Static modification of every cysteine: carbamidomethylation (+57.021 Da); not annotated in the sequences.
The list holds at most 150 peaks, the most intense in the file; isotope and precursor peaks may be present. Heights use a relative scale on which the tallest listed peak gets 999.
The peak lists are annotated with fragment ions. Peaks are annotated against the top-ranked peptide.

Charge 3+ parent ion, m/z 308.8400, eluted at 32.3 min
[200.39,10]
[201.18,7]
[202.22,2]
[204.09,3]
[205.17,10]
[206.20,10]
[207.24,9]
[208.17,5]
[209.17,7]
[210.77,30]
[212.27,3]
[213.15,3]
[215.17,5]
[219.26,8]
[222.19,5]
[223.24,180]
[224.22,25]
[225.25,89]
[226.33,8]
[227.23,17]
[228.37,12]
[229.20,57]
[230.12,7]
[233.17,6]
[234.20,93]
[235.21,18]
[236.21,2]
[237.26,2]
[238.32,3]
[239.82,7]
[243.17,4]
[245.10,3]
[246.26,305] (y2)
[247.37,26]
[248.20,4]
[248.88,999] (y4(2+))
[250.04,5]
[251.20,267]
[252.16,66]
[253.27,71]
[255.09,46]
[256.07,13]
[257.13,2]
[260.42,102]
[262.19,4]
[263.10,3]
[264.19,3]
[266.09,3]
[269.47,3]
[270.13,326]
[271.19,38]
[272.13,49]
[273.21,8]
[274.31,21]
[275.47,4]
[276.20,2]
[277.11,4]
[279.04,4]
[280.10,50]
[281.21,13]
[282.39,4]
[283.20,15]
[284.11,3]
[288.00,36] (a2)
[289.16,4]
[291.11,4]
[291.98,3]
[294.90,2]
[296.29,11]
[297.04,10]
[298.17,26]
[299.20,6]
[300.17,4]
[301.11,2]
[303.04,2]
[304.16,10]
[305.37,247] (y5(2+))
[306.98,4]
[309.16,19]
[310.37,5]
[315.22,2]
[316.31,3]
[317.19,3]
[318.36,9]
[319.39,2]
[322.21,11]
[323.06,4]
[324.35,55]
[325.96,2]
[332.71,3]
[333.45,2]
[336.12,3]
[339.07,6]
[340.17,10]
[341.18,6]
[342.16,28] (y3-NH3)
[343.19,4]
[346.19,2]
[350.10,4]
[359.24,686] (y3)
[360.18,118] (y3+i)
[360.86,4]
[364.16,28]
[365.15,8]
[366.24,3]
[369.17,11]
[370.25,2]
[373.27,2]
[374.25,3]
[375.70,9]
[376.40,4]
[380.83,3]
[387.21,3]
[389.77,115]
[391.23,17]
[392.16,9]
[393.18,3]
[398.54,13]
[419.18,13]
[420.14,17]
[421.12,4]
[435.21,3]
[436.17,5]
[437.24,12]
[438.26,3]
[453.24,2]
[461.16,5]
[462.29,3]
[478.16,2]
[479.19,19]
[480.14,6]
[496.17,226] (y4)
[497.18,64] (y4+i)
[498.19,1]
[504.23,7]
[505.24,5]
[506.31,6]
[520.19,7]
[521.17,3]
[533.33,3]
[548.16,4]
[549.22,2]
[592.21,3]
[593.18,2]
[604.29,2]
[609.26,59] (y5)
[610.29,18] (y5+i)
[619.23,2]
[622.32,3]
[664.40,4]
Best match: EWLHIAR
Probability correct: 0.98
Modified residues: none; Formula: C43H65N13O10; Monoisotopic mass: 923.4977 Da; Error: +0.5 ppm; Share of listed intensity explained: 53%; Bonds covered: 4 of 6; Protein's organism: Bacillus subtilis; Observed mass: 923.498 Da

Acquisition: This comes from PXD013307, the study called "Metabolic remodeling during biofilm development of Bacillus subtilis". The sample analysed here came from Bacillus subtilis subsp. subtilis NCIB 3610 = ATCC 6051 = DSM 10. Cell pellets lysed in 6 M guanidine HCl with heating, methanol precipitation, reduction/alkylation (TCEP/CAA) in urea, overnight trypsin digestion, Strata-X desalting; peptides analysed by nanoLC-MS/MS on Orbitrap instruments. The sample: strain: NCIB 3610; material: pellicle biofilm cells; time: 32 h. Proteins were proteolysed with trypsin. Fragmentation was done with HCD. The fragment scans are low resolution (about ±0.5 m/z).